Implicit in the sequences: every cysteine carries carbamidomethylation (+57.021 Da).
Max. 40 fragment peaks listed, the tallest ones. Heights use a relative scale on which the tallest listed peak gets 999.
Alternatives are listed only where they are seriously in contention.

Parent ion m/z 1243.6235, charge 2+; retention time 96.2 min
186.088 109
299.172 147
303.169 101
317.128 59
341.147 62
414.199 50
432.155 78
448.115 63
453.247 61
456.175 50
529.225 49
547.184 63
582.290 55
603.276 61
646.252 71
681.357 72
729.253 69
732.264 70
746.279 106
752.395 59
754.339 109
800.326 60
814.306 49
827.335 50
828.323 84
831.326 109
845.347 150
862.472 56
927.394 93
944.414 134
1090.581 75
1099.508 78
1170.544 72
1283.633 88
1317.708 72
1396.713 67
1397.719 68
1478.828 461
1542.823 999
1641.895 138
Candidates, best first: {"NAIDDGCVVPGAGAVEVAM(+15.99)AEALIK": "90%"}
Formula: C105H176N28O37S2
Calculated monoisotopic mass: 2485.2193 Da
Explained intensity: 69%
Cleavages seen: 10 of 24
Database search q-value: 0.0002
From protein: T-complex protein 1 subunit zeta (CCT6A, P40227)
Protein positions: 400-424
Organism: Homo sapiens
Observed mass: 2485.232 Da
Order not shown by the fragments: N1-A2, G6-C7, P10-A12, G13-V15, E16-V17, A18-K25
Labelled peaks: y8 (862.472); y10 (1090.581); y13 (1317.708); y16 (1542.823); y17 (1641.895); b2 (186.088); b3 (299.172); b4 (414.199); b5 (529.225); b7 (746.279); b8 (845.347); b9 (944.414); y16-CH4SO (1478.828); b7-NH3 (729.253); b8-H2O (827.335); b8-NH3 (828.323); b9-NH3 (927.394); internal GCV (317.128); internal DGCV (432.155); internal DDGC (448.115); internal PGAGAV (453.247)

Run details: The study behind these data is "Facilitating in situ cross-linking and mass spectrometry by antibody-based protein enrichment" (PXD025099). The analysed material came from Homo sapiens. The study tests whether antibody-based enrichment after in situ cross-linking of living cells raises the number of cross-links identified on a target protein and its interactors. Here cell lysates were immunoprecipitated with an antibody against the CCT chaperonin, after no cross-linking, formaldehyde cross-linking or DSS cross-linking. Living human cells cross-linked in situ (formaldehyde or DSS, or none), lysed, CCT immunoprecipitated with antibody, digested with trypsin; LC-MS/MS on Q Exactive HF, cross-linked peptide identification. Sample details: material: cells; treatment: in situ cross-linking with DSS; extract: anti-CCT antibody immunoprecipitation. Proteins were cut into peptides with trypsin. Data were collected with HCD fragmentation on Q Exactive HF.